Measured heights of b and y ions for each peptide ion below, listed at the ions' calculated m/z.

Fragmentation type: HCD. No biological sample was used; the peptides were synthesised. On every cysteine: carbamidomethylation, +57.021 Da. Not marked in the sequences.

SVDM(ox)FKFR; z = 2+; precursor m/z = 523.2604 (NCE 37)
    175.119 = 44 y1
    187.108 = 59 b2
    299.179 = 8 y4^2
    302.135 = 41 b3
    322.187 = 62 y2
    372.697 = 23 y5^2
    430.210 = 38 y6^2
    449.170 = 5 b4
    450.282 = 64 y3
    479.744 = 8 y7^2
    597.351 = 100 y4
    744.386 = 23 y5
    859.413 = 67 y6

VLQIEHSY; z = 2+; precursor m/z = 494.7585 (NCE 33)
    182.081 = 14 y1
    213.160 = 53 b2
    268.111 = 3 y4^2
    269.113 = 14 y2
    324.653 = 2 y5^2
    341.218 = 19 b3
    388.682 = 3 y6^2
    406.172 = 100 y3
    445.224 = 7 y7^2
    535.215 = 51 y4
    648.299 = 60 y5
    776.357 = 52 y6
    889.441 = 25 y7

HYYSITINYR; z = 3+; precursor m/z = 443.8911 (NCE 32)
    175.119 = 23 y1
    283.158 = 2 y4^2
    301.130 = 59 b2
    338.182 = 18 y2
    383.182 = 3 b6^2
    452.225 = 100 y3
    464.193 = 23 b3
    551.225 = 37 b4
    565.309 = 70 y4
    664.309 = 9 b5
    666.357 = 72 y5
    765.357 = 4 b6

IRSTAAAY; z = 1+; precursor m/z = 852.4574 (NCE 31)
    182.081 = 20 y1
    270.192 = 60 b2
    324.155 = 10 y3
    357.224 = 25 b3
    458.272 = 21 b4
    600.346 = 33 b6
    671.383 = 100 b7
    739.373 = 17 y7

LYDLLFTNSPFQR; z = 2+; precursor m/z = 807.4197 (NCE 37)
    175.119 = 25 y1
    277.155 = 15 b2
    392.182 = 81 b3
    505.266 = 7 b4
    547.299 = 12 y4
    634.331 = 12 y5
    748.374 = 20 y6
    849.421 = 35 y7
    996.490 = 100 y8
    1109.574 = 29 y9
    1222.658 = 9 y10
    1337.685 = 10 y11

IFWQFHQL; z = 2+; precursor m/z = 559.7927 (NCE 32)
    132.102 = 5 y1
    260.160 = 13 y2
    261.160 = 31 b2
    397.219 = 61 y3
    429.716 = 6 y6^2
    430.216 = 5 b6^2
    447.239 = 5 b3
    544.288 = 40 y4
    672.346 = 23 y5
    858.426 = 100 y6
    859.425 = 34 b6
    1005.494 = 43 y7

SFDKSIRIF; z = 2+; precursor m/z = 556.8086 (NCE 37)
    166.086 = 10 y1
    235.108 = 16 b2
    279.170 = 3 y2
    350.135 = 5 b3
    382.245 = 9 y6^2
    417.727 = 11 b7^2
    435.271 = 10 y3
    439.758 = 9 y7^2
    474.269 = 2 b8^2
    478.230 = 1 b4
    513.293 = 8 y8^2
    548.355 = 18 y4
    565.262 = 3 b5
    635.388 = 100 y5
    763.482 = 55 y6
    834.447 = 2 b7
    878.509 = 71 y7

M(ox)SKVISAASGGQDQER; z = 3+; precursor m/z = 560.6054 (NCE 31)
    175.119 = 20 y1
    235.075 = 5 b2
    304.162 = 15 y2
    331.681 = 5 b6^2
    338.156 = 7 y5^2
    363.170 = 5 b3
    366.667 = 8 y6^2
    367.199 = 17 b7^2
    395.178 = 8 y7^2
    402.718 = 10 b8^2
    432.220 = 35 y3
    438.694 = 18 y8^2
    446.234 = 7 b9^2
    462.238 = 11 b4
    474.212 = 4 y9^2
    474.745 = 2 b10^2
    503.255 = 3 b11^2
    547.247 = 73 y4
    575.322 = 13 b5
    662.354 = 18 b6
    675.306 = 29 y5
    688.827 = 3 b14^2
    732.327 = 66 y6
    733.391 = 45 b7
    753.349 = 2 b15^2
    789.349 = 100 y7
    804.428 = 25 b8
    876.381 = 84 y8
    891.460 = 4 b9
    947.418 = 14 y9
    1005.503 = 1 b11
    1018.455 = 2 y10
    1105.487 = 2 y11

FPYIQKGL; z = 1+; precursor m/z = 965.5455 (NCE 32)
    245.128 = 47 b2
    317.218 = 49 y3
    408.192 = 100 b3
    445.277 = 24 y4
    521.276 = 49 b4
    558.361 = 15 y5
    649.334 = 48 b5
    721.424 = 5 y6
    777.429 = 33 b6
    818.477 = 15 y7
    834.451 = 17 b7

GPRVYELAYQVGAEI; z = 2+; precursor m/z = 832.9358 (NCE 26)
    132.102 = 4 y1
    261.145 = 37 y2
    311.183 = 8 b3
    332.182 = 10 y3
    389.203 = 24 y4
    443.743 = 14 b8^2
    488.271 = 53 y5
    525.274 = 37 b9^2
    573.314 = 10 b5
    589.304 = 86 b10^2
    616.330 = 29 y6
    638.838 = 45 b11^2
    667.349 = 45 b12^2
    702.357 = 31 b6
    702.867 = 39 b13^2
    767.388 = 33 b14^2
    779.393 = 16 y7
    815.441 = 45 b7
    886.478 = 84 b8
    1049.542 = 73 b9
    1177.600 = 100 b10
    1276.668 = 84 b11
    1333.690 = 20 b12
    1404.727 = 39 b13

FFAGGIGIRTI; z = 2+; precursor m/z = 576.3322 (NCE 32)
    295.144 = 28 b2
    366.181 = 4 b3
    389.251 = 5 y3
    480.224 = 1 b5
    502.335 = 3 y4
    559.356 = 33 y5
    672.440 = 7 y6
    729.462 = 14 y7
    786.483 = 51 y8
    857.520 = 100 y9
    1004.589 = 9 y10

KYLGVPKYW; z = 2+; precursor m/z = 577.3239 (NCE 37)
    205.097 = 49 y1
    292.166 = 21 b2
    368.160 = 63 y2
    405.250 = 28 b3
    462.271 = 5 b4
    496.255 = 16 y3
    561.340 = 56 b5
    593.308 = 100 y4
    658.392 = 21 b6
    692.377 = 5 y5
    749.398 = 7 y6
    786.487 = 5 b7
    862.482 = 7 y7
    949.551 = 5 b8
    1025.546 = 5 y8